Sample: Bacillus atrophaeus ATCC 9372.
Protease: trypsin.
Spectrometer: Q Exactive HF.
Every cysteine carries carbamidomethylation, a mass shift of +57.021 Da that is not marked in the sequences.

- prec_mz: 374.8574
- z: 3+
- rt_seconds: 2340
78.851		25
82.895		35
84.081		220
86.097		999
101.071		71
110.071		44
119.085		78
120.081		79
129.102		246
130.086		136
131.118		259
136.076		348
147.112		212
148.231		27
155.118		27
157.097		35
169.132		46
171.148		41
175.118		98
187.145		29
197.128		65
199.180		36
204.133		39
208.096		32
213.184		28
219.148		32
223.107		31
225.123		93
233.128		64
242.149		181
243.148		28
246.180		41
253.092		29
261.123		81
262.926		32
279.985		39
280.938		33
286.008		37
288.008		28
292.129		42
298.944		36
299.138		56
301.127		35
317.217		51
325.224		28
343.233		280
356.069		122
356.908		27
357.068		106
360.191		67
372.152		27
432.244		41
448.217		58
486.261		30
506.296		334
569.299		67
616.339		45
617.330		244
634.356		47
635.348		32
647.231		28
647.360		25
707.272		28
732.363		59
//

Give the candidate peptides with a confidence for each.
* VGAYYHDLGK - 0.99

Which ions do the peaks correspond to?
Imm-L/I 86.097, Imm-Y 136.076, a2 129.102, Imm-K-NH3 84.081, y1 147.112, y1-NH3 130.086, y5 569.299, y6 732.363, y7(2+) 448.217, y3 317.217, Imm-H 110.071, int GAY 292.129, y4 432.244, y2 204.133, b2 157.097

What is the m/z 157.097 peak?
Ion b2 is the peak at m/z 157.097: the first 2 residues (VG), charge 1+.

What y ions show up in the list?
y1, y2, y3, y4, y5, y6 and y7.